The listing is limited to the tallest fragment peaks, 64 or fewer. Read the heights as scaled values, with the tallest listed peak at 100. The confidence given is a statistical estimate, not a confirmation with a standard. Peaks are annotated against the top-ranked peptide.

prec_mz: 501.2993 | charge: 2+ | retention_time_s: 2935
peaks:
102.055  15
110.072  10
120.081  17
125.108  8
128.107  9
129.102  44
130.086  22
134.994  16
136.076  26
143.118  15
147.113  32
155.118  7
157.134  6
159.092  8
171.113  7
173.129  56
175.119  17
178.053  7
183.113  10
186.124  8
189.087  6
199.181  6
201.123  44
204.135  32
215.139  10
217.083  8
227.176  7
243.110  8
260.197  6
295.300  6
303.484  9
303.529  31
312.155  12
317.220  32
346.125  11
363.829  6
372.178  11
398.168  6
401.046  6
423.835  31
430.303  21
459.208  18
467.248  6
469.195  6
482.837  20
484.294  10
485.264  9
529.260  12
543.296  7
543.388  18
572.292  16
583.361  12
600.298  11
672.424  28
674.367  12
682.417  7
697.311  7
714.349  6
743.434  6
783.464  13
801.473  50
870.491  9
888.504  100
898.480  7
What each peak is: 147.113 y1 +K | 204.135 y2 +G | 317.220 y3 +L | 430.303 y4 +L | 543.388 y5 +L | 672.424 y6 +E | 801.473 y7 +E | 888.504 y8 +S | 201.123 b2 +LS | 459.208 b4 +EE | 572.292 b5 +L | 129.102 y1-H2O | 130.086 y1-NH3 | 186.124 y2-H2O | 783.464 y7-H2O | 870.491 y8-H2O | 183.113 b2-H2O | 312.155 b3-H2O | 173.129 a2 | 143.118 internal-LG-CO | 171.113 internal-LG | 189.087 internal-SE-CO | 199.181 internal-LL-CO | 217.083 internal-SE | 227.176 internal-LL | 346.125 internal-SEE | 372.178 internal-EEL | 485.264 internal-EELL | 102.055 Imm-E
Rank 1: LSEELLLGK (firm, 99%)
Formula: C45H80N10O15
Precursor error: +3.6 ppm
Matched intensity: 64%
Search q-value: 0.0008
Protein match: ATP-dependent protease ATP-binding subunit ClpC (clpC, A0ABT6T926)
Residues: 778-786
Precursor neutral mass: 1000.584 Da

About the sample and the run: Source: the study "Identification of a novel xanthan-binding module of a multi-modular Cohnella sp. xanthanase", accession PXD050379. Source organism: Cohnella sp. Experimental condition: strain: 56 VKM B-36720; genome: JAZDQE000000000; material: culture supernatant (secretome); extract: in-gel tryptic digest. Proteins were proteolysed with trypsin. The measurements used Q Exactive HF as the mass spectrometer and HCD for fragmentation.